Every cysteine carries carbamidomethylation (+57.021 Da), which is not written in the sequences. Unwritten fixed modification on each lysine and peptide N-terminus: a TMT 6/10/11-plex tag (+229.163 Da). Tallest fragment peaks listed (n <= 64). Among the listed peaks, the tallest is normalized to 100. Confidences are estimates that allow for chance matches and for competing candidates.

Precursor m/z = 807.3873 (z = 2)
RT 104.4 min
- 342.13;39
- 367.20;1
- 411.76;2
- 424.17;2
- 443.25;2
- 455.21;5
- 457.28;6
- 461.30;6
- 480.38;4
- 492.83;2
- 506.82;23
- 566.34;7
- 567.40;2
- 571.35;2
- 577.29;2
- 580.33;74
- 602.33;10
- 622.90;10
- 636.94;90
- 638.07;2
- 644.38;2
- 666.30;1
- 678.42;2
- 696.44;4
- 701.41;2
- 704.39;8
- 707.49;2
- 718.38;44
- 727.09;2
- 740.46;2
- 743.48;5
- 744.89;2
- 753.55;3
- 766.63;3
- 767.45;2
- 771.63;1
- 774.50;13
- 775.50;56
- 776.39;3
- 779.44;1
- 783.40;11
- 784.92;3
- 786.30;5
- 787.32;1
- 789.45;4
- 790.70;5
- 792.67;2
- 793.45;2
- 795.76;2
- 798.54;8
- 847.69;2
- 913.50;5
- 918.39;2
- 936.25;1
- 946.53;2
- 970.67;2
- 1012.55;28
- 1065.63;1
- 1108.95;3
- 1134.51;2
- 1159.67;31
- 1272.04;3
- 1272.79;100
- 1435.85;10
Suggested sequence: HISEGCVFIYC 0.99
Calculated monoisotopic mass: 1612.7581 Da; Precursor error: +1.2 ppm; Bonds covered: 8 of 10; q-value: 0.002; Protein's organism: Homo sapiens; Order taken from the database: H1-I2, S3-E4
Peak annotations:
342.13 y2+
455.21 y3+
457.28 b6++
480.38 b2+
506.82 b7++
580.33 b8++
602.33 y4+
636.94 b9++
696.44 b4+
701.41 y5+
718.38 b10++
753.55 b5+
798.54 prec-H2O++
913.50 b6+
1012.55 b7+
1159.67 b8+
1272.79 b9+
1435.85 b10+

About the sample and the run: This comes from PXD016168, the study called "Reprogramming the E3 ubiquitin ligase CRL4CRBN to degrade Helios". Material from Homo sapiens was analysed. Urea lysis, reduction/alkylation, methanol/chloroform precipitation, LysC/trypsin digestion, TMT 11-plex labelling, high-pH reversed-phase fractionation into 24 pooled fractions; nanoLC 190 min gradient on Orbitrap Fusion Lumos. Recorded for this sample: run type: fraction series; strain: Jurkat; material: cells; health: T-cell acute lymphoblastic leukemia cell line; time: 4 hours; tmt channels: vehicle (DMSO) x3, ALV1 1 µM, ALV2 1 µM; fraction: 10. The protease used was trypsin. Fragmentation was carried out by CID, with Orbitrap Fusion Lumos as the instrument. The fragment scans are low resolution (about ±0.5 m/z).